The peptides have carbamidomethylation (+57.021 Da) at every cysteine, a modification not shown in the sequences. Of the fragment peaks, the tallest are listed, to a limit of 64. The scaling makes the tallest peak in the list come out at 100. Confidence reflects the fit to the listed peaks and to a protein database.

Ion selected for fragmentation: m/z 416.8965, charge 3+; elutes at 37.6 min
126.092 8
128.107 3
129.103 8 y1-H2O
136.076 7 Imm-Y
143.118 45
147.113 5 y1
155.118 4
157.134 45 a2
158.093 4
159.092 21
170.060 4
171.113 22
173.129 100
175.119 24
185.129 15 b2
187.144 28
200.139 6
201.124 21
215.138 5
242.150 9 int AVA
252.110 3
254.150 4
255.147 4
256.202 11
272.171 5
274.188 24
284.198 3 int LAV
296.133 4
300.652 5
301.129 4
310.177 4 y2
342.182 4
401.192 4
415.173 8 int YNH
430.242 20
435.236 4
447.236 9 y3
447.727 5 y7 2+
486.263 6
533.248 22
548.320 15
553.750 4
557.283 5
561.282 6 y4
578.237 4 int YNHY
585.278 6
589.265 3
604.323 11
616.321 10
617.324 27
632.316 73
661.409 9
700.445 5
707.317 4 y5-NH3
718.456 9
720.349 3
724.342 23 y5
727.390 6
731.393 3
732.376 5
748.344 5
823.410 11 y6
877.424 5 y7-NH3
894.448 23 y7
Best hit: ALAVAVYNHYK [very strong, 99%]
Formula: C59H89N15O15; Monoisotopic mass: 1247.6663 Da; Matched intensity: 24%; Cleavages seen: 8 of 10; Neutral mass: 1247.668 Da

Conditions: Derived from Moorella thermoacetica ATCC 39073. Experimental condition: strain: ATCC 39073. Protein digestion was performed with trypsin. Data were collected with HCD fragmentation on Orbitrap Fusion Lumos.